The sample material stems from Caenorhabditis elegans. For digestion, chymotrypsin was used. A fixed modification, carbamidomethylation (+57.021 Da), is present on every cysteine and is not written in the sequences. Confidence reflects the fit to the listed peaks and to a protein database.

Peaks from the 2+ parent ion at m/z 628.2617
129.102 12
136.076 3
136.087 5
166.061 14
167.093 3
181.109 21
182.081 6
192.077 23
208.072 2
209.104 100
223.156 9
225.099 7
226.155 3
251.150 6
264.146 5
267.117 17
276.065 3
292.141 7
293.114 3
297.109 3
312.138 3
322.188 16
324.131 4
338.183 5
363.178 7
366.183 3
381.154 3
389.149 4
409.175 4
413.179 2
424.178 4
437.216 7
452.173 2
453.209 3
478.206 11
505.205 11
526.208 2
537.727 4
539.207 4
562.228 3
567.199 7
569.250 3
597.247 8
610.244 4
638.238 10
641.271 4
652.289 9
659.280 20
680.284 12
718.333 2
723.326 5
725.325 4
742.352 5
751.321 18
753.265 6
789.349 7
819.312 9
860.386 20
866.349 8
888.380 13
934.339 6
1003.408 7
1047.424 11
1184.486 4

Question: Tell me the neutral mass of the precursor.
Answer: Take the m/z, subtract 1.00728, multiply what remains by 2, and you get 1254.509 Da.

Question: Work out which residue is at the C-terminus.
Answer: Tyrosine (Y).

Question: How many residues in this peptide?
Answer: Residues: 11.

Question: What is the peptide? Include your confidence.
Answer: AHIDCPGHADY
Confidence: 99%
Alternatives: nothing close

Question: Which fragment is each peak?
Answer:
209.104  b2
181.109  a2
860.386  a8
659.280  y6
751.321  b7
322.188  b3
888.380  b8
478.206  internal PGHAD
1047.424  y9
505.205  y4
223.156  internal HI-CO
819.312  y7
597.247  b5
363.178  internal PGHA
437.216  b4
292.141  internal PGH
934.339  y8
182.081  y1
251.150  internal HI
723.326  a7
641.271  y6-H2O
324.131  internal HAD
537.727  b10^2+
389.149  internal IDC
1184.486  y10
136.076  imm. Y
297.109  y2
562.228  y5
276.065  internal DC
569.250  a5
381.154  internal GHAD
452.173  internal CPGH
526.208  internal HIDC

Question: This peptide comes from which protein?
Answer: Elongation factor Tu, mitochondrial (tufm-1, G5ECM6), residues 116 to 126; number of other genes with the same peptide: 1.

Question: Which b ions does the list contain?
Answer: b2, b3, b4, b5, b7, b8 and b10.

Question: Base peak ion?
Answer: The ion at m/z 209.104 is b2, corresponding to the first 2 residues (AH), charge 1+.

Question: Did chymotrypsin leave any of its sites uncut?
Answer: No missed sites.